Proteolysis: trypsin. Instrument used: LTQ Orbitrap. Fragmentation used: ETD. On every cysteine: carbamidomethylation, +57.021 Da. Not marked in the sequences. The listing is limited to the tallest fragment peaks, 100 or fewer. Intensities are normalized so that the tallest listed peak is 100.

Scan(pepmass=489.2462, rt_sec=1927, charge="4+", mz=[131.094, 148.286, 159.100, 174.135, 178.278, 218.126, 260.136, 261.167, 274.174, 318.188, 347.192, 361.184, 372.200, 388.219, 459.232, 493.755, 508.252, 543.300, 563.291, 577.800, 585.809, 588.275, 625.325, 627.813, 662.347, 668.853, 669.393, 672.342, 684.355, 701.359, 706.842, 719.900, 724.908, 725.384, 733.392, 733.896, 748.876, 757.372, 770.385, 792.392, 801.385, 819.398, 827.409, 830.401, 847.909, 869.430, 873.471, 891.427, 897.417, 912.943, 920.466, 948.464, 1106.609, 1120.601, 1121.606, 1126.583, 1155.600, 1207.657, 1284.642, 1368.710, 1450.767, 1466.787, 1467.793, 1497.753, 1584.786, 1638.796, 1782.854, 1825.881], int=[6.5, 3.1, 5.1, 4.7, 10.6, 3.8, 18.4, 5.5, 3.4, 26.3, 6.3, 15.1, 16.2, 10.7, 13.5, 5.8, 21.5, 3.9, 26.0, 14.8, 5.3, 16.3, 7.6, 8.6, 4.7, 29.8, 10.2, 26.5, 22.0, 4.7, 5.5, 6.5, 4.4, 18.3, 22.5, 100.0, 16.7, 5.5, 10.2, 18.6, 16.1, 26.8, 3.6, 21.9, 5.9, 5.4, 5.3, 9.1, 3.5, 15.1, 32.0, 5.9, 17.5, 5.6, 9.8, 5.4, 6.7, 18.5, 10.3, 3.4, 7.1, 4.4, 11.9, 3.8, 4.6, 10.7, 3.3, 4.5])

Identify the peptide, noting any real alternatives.
1. RSGQPEEAPREIESGPSK	99%

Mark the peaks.
388.219 y4, 131.094 z1, 218.126 z2, 372.200 z4, 459.232 z5, 588.275 z6, 701.359 z7, 830.401 z8, 493.755 z9(2+), 577.800 z11(2+), 706.842 z13(2+), 819.398 z15(2+), 847.909 z16(2+), 891.427 z17(2+), 174.135 c1, 261.167 c2, 318.188 c3, 543.300 c5, 672.342 c6, 801.385 c7, 563.291 c10(2+), 627.813 c11(2+), 684.355 c12(2+), 748.876 c13(2+), 792.392 c14(2+), 869.430 c16(2+), 912.943 c17(2+), 1155.600 z11+1, 1284.642 z12+1, 1638.796 z15+1, 1782.854 z17+1

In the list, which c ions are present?
c1, c2, c3, c5, c6, c7, c10, c11, c12, c13, c14, c16 and c17.